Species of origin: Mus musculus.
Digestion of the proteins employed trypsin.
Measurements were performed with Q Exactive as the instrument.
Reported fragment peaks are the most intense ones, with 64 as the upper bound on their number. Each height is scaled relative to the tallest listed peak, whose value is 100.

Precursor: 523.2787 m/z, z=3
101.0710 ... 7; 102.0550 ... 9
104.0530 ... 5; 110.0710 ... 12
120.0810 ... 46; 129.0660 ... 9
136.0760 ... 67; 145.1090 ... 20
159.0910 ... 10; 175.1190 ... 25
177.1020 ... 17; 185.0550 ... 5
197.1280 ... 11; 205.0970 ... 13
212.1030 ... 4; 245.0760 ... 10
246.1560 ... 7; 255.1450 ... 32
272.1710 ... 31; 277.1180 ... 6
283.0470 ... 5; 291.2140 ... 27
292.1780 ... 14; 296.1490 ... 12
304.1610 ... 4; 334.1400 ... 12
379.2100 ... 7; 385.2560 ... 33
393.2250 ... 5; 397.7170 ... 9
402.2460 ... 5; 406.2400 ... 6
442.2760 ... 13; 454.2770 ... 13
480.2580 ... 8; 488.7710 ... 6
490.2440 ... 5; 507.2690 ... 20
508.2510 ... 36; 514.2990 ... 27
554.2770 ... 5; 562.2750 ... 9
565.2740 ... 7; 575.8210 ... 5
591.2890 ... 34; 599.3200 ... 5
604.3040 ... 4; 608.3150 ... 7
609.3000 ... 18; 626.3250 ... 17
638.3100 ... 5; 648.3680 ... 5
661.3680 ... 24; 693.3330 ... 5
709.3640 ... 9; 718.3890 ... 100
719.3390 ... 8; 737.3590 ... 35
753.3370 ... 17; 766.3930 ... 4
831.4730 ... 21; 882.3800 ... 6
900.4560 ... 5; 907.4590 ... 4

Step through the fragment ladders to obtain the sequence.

A neutral mass of 1566.814 Da follows from the precursor at m/z 523.2787 with charge 3+.

y series, read from the C-terminus, beginning at water plus a proton (19.018):
y1 175.1190: +156.1012 = R
y2 272.1710: +97.0520 = P
y3 385.2560: +113.0850 = L/I
y4 514.2990: +129.0430 = E
y5 661.3680: +147.0690 = F
y6 718.3890: +57.0210 = G
y7 831.4730: +113.0840 = L/I
From the final y ion to the full peptide (MH+): 736.35 = a gap that this step does not resolve

b series, N-terminal end first, starting from the mass of a proton (1.007):
b1 292.1780: +291.1707 = F with the terminal +144.10
b2 379.2100: +87.0320 = S
b3 508.2510: +129.0410 = E
b4 609.3000: +101.0490 = T
b5 737.3590: +128.0590 = Q
b7 907.4590: +170.1000 = a mass that would fit A + V, or G + L/I

For the matched peptide, (+144.10)-FSETQIGFEIPR, the calculated mass is 1566.816 Da. Telling L from I takes more than these masses.

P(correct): 99%
Explained peaks:
- imm(Q), 101.0710
- imm(E), 102.0550
- imm(F), 120.0810
- whole tag, 145.1090
- y1, 175.1190
- int GF-CO, 177.1020
- int GF, 205.0970
- y2-NH3, 255.1450
- y2, 272.1710
- int FE, 277.1180
- b1, 292.1780
- int GFE, 334.1400
- b2, 379.2100
- y3, 385.2560
- a3, 480.2580
- b3-H2O, 490.2440
- b3, 508.2510
- y4, 514.2990
- b4-H2O, 591.2890
- b4, 609.3000
- y5, 661.3680
- a5, 709.3640
- y6, 718.3890
- b5, 737.3590
- y7, 831.4730
- b7, 907.4590